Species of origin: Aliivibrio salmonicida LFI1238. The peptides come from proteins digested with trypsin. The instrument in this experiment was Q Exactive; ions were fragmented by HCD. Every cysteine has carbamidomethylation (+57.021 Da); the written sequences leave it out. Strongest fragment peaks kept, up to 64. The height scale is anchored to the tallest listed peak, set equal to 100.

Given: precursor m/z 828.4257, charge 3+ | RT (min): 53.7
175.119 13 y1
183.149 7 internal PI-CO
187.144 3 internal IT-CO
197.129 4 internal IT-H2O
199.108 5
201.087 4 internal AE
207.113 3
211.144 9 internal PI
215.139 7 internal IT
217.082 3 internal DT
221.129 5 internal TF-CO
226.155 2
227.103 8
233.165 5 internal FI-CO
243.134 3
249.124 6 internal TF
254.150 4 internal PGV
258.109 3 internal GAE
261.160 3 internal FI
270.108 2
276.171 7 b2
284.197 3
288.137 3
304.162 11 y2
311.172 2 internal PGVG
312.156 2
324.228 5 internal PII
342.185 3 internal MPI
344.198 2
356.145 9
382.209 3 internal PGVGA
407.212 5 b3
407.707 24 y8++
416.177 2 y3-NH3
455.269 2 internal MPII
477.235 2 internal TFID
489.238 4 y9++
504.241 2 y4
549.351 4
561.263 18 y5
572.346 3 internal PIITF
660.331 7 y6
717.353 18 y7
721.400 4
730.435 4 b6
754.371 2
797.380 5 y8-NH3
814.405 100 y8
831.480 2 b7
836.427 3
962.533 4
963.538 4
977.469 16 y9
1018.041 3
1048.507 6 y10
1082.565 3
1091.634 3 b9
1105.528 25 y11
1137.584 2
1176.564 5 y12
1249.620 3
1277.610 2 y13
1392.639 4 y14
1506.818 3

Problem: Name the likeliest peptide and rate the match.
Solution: FKMPIITFIDTAGAYPGVGAEER (99%)
Further peaks fit a co-eluting peptide: LGIVKPWNATWFASSQEFADNLDGDFKVR [z=4] - b3 284.197, y4 549.351, y6 721.400, y7 836.427, y11 1249.620